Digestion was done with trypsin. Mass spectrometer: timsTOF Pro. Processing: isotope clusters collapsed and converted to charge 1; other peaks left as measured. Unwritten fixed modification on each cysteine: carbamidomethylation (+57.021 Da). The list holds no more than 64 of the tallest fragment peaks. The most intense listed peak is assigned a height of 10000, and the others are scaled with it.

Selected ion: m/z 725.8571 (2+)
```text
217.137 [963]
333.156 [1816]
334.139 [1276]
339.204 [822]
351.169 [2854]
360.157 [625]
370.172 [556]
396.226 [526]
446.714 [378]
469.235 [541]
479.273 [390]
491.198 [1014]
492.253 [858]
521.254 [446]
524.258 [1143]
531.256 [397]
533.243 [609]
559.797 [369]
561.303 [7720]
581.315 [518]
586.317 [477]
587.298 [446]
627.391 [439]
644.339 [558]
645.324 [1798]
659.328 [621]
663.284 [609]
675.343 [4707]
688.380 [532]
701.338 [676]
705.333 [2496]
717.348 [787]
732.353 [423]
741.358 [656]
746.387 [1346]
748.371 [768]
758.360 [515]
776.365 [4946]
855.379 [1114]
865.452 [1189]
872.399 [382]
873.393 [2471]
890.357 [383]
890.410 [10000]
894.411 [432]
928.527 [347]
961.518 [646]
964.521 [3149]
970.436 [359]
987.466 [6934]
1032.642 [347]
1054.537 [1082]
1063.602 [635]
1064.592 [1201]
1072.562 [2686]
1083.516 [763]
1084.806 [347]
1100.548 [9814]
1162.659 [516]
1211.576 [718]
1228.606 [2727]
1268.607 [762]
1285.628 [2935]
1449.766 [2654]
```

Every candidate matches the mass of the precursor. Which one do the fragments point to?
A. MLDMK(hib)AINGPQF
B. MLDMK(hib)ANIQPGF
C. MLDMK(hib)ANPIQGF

(C)

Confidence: 90%
What each peak is: 217.14: a2+, 333.16: y3-H2O+, 334.14: y3-NH3+, 339.20: int PIQ, 351.17: y3+, 360.16: b3+, 396.23: int ANPI, 491.20: b4+, 531.26: int MK(hib)AN, 561.30: y5+, 675.34: y6+, 705.33: b5+, 717.35: prec-NH3++, 746.39: y7+, 748.37: a6+, 758.36: b6-H2O+, 776.37: b6+, 872.40: b7-H2O+, 873.39: b7-NH3+, 890.41: b7+, 970.44: b8-NH3+, 987.47: b8+, 1083.52: b9-NH3+, 1100.55: b9+, 1211.58: b10-NH3+, 1228.61: b10+, 1268.61: b11-NH3+, 1285.63: b11+